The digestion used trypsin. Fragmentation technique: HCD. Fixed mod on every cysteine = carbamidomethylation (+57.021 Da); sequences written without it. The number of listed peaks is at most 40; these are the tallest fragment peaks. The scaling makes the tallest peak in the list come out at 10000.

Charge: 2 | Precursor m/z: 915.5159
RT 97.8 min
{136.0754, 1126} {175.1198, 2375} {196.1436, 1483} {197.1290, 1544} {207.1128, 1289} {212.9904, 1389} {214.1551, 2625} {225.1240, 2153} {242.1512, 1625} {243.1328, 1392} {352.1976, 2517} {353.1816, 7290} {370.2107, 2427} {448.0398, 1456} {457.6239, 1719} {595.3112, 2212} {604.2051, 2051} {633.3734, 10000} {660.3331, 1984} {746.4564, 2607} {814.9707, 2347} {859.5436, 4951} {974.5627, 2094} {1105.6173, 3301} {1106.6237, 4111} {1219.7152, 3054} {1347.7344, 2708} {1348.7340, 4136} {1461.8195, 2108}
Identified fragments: 175.1198 y1; 214.1551 a2; 225.1240 b2-NH3; 242.1512 b2; 243.1328 int(LE); 352.1976 b3-H2O; 353.1816 b3-NH3; 370.2107 b3; 595.3112 b5-NH3; 633.3734 y5; 746.4564 y6; 859.5436 y7; 974.5627 y8; 1105.6173 y9; 1106.6237 y9 isotope; 1347.7344 y11; 1348.7340 y11 isotope
Best match: QLQLELMDLIPTFIR
Certainty: 0.99
Mods: none | Chemical formula: C84H140N20O23S | Error: +2.8 ppm | Bonds covered: 9 of 14 | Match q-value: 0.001